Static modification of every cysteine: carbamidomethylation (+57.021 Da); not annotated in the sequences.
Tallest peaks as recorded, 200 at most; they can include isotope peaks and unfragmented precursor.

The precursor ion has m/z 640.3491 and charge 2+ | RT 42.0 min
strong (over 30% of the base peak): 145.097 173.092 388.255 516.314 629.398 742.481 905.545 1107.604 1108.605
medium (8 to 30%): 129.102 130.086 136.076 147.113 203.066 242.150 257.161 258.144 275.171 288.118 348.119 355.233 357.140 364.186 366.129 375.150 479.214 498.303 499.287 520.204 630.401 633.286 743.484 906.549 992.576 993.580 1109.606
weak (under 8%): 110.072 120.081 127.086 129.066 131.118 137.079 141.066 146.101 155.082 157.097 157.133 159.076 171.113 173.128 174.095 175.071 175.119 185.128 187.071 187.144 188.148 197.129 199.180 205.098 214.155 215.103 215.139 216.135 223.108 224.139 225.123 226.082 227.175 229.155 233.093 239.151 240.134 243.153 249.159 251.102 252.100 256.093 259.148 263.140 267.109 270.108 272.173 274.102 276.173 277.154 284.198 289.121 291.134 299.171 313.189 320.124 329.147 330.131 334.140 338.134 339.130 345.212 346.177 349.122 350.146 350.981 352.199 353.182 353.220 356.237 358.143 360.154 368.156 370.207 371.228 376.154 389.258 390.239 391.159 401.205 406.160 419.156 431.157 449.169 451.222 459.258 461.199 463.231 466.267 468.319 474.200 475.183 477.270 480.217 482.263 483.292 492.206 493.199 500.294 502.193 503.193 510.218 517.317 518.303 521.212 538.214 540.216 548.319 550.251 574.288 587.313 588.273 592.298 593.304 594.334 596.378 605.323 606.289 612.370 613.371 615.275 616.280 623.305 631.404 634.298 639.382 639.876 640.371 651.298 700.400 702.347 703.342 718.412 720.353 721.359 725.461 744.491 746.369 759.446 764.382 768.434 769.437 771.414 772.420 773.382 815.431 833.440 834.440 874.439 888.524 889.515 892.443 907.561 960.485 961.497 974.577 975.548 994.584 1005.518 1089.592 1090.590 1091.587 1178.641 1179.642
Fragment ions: 147.113 y1, 275.171 y2, 388.255 y3, 516.314 y4, 629.398 y5, 742.481 y6, 905.545 y7, 992.576 y8, 1107.604 y9, 1178.641 y10, 173.092 b2, 288.118 b3, 375.150 b4, 538.214 b5, 651.298 b6, 764.382 b7, 892.443 b8, 1005.518 b9, 129.102 y1-H2O, 130.086 y1-NH3, 257.161 y2-H2O, 258.144 y2-NH3, 371.228 y3-NH3, 498.303 y4-H2O, 499.287 y4-NH3, 612.370 y5-NH3, 725.461 y6-NH3, 888.524 y7-NH3, 975.548 y8-NH3, 1089.592 y9-H2O, 155.082 b2-H2O, 270.108 b3-H2O, 357.140 b4-H2O, 520.204 b5-H2O, 633.286 b6-H2O, 746.369 b7-H2O, 145.097 a2, 510.218 a5, 623.305 a6, 159.076 AD-CO internal, 175.071 DS-CO internal, 187.071 AD internal, 199.180 LL-CO internal, 203.066 DS internal, 214.155 LQ-CO internal, 223.108 SY-CO internal, 227.175 LL internal, 233.093 SY-H2O internal, 242.150 LQ internal, 249.159 YL-CO internal, 251.102 SY internal, 256.093 ADS-H2O internal, 274.102 ADS internal, 277.154 YL internal, 346.177 SYL-H2O internal, 348.119 DSY-H2O internal, 355.233 LLQ internal, 364.186 SYL internal, 366.129 DSY internal, 370.207 QLQ internal, 390.239 YLL internal, 468.319 LLQL internal, 477.270 SYLL internal, 479.214 DSYL internal, 483.292 LQLQ internal, 136.076 immonium Y, 137.079 immonium Y iso1, 146.101 a2 iso1, 174.095 b2 iso1, 243.153 LQ internal iso1, 259.148 y2-NH3 iso1, 276.173 y2 iso1, 289.121 b3 iso1, 349.122 DSY-H2O internal iso1, 356.237 LLQ internal iso1, 358.143 b4-H2O iso1, 376.154 b4 iso1, 389.258 y3 iso1, 480.217 DSYL internal iso1, 500.294 y4-NH3 iso1, 517.317 y4 iso1, 521.212 b5-H2O iso1, 613.371 y5-NH3 iso1, 630.401 y5 iso1, 631.404 y5 iso2, 743.484 y6 iso1, 744.491 y6 iso2, 906.549 y7 iso1, 993.580 y8 iso1, 994.584 y8 iso2, 1108.605 y9 iso1, 1109.606 y9 iso2, 1179.642 y10 iso1
Candidate sequences:
1. TADSYLLQLQK, probability 0.99
Theoretical neutral mass: 1278.6820 Da | Error: +1.3 ppm | Matched intensity: 81% | Bonds covered: 10 of 10

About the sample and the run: Species sampled: Homo sapiens. Fragmentation method: HCD.